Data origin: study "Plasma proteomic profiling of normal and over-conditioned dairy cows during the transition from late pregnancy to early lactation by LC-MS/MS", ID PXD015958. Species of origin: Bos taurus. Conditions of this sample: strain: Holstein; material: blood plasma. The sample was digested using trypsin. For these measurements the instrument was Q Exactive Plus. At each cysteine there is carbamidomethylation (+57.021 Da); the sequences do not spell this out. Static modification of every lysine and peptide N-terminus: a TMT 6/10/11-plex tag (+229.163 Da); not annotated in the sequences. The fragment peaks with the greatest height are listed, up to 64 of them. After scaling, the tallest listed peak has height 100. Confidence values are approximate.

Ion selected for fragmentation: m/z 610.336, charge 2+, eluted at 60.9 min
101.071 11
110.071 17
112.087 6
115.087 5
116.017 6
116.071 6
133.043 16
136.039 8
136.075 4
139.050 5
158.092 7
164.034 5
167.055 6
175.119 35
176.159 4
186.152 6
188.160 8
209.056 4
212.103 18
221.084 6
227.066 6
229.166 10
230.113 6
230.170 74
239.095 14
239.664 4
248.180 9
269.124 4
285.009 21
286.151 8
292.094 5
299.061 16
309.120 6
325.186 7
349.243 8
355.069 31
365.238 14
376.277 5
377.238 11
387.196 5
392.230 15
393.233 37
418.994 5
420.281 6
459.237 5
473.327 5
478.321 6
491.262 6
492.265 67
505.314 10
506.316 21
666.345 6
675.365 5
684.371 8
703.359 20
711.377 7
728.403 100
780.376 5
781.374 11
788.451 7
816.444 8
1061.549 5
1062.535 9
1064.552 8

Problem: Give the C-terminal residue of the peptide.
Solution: R = arginine.

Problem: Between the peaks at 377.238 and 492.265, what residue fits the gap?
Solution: The gap amounts to 115.027; the matching residue is aspartate (D) at residue mass 115.027.

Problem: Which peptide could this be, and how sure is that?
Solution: FDPNLTQR
Assignment confidence: very high, 99%
Other contenders: none found

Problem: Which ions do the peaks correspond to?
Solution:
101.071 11 Imm-Q
110.071 17 ?
112.087 6 Imm-R-NH3
115.087 5 ?
116.017 6 ?
116.071 6 ?
133.043 16 ?
136.039 8 ?
136.075 4 ?
139.050 5 ?
158.092 7 y1-NH3
164.034 5 ?
167.055 6 ?
175.119 35 y1
176.159 4 ?
186.152 6 ?
188.160 8 ?
209.056 4 ?
212.103 18 ?
221.084 6 ?
227.066 6 ?
229.166 10 ?
230.113 6 ?
230.170 74 tag ion
239.095 14 ?
239.664 4 ?
248.180 9 ?
269.124 4 ?
285.009 21 ?
286.151 8 y2-NH3
292.094 5 ?
299.061 16 ?
309.120 6 ?
325.186 7 PNL internal
349.243 8 a1
355.069 31 ?
365.238 14 ?
376.277 5 ?
377.238 11 b1
387.196 5 y3-NH3
392.230 15 ?
393.233 37 ?
418.994 5 ?
420.281 6 ?
459.237 5 ?
473.327 5 ?
478.321 6 ?
491.262 6 ?
492.265 67 b2
505.314 10 ?
506.316 21 ?
666.345 6 ?
675.365 5 a4
684.371 8 ?
703.359 20 b4
711.377 7 y6-NH3
728.403 100 y6
780.376 5 ?
781.374 11 ?
788.451 7 a5
816.444 8 b5
1061.549 5 ?
1062.535 9 ?
1064.552 8 ?

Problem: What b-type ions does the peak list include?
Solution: b1, b2, b4 and b5.

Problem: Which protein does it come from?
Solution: Alpha-2-antiplasmin (SERPINF2, P28800), residues 246 to 253.